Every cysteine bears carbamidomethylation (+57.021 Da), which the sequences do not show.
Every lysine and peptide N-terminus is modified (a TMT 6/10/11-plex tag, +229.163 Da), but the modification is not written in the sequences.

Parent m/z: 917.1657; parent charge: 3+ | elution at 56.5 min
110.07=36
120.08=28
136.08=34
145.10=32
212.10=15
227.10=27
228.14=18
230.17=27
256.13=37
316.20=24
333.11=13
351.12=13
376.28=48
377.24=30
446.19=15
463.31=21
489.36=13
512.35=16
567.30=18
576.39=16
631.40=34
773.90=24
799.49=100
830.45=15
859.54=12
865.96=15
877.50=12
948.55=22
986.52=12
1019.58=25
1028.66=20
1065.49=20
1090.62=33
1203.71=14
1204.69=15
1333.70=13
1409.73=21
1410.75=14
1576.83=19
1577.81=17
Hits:
1) FPPATENFLYHLAAAEQMLK (0.99)
Modifications: only the fixed ones; Formula: C123[13C]8H199N27[15N]2O33S; Precursor error: +1.4 ppm; Matched intensity: 44%; Cleavages seen: 10 of 19; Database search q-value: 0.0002; Protein match: DENN domain containing 10 (Dennd10, A0ABK0LUV8); Stretches of unproven order: P2-N7, F8-Y10, E16-M18
Peak assignments:
mz,ion
376.28,y1
110.07,imm(H)
136.08,imm(Y)
1090.62,y8
377.24,b1
120.08,imm(F)
230.17,cleaved tag
1019.58,y7
773.90,b11^2+
948.55,y6
1409.73,b10
865.96,b13^2+
830.45,b12^2+
1203.71,y9
489.36,y2
877.50,y5
986.52,b7

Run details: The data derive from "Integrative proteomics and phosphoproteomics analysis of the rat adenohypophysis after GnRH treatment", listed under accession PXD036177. The sample comes from Rattus norvegicus. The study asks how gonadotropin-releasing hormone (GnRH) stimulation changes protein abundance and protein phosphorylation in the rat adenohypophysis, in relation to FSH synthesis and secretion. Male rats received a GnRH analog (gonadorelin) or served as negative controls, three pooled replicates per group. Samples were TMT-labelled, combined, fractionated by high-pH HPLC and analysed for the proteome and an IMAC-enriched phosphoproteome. Conditions of this sample: material: adenohypophysis; multiplexed conditions: negative control and GnRH (gonadorelin) treated. Digest: trypsin. Recorded with HCD fragmentation (instrument: Q Exactive HF).